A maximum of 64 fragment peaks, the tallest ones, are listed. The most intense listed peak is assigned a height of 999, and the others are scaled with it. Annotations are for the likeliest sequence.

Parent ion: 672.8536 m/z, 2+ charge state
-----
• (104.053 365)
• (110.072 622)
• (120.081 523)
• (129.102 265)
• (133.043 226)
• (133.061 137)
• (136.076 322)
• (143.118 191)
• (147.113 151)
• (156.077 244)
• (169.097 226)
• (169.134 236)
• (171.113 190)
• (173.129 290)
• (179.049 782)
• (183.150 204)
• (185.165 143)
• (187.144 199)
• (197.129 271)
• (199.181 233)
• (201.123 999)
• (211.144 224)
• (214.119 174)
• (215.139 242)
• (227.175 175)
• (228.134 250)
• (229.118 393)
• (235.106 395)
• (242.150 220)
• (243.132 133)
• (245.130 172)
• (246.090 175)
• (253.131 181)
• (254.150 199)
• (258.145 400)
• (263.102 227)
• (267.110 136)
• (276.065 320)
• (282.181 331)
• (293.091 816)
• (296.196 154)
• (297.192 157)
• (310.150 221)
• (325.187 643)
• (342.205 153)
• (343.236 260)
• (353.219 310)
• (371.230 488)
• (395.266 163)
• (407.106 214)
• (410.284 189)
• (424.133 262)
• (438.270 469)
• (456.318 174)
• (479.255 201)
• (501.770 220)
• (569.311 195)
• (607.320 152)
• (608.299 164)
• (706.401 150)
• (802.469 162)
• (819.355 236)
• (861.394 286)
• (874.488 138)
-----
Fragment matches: 179.05 y1, 293.09 y2, 424.13 y3, 861.39 y8, 201.12 b2, 371.23 b4, 276.07 y2-NH3, 407.11 y3-NH3, 296.20 b3-H2O, 353.22 b4-H2O, 173.13 a2, 343.24 a4, 228.13 internal VGA, 242.15 internal GAI, 254.15 internal PVG, 258.15 internal SLG, 325.19 internal PVGA, 438.27 internal PVGAI, 569.31 internal PVGAIM, 104.05 M immonium, 133.04 C(cam) immonium
Proposed sequence: ISLGLPVGAIMNC(cam) (confidence 99%)
Modified residues: carbamidomethylation on C13; Formula: C58H101N15O17S2; Calculated monoisotopic mass: 1343.6941 Da; Precursor mass error: -1.1 ppm; Bond coverage: 6 of 12; Protein's organism: Saccharomyces cerevisiae; Measured neutral mass: 1343.693 Da; Stretches of unproven order: I1-S2, L3-G4, P6-I10

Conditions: Derived from Saccharomyces cerevisiae. Sample details: material: affinity-purified protein complexes from cell lysate; medium: YPD rich medium; time: grown to OD600 1.0; extract: anti-FLAG or IgG bead affinity purification, on-bead trypsin digest. Peptides were generated by digestion with trypsin. Measured on Q Exactive HF (HCD).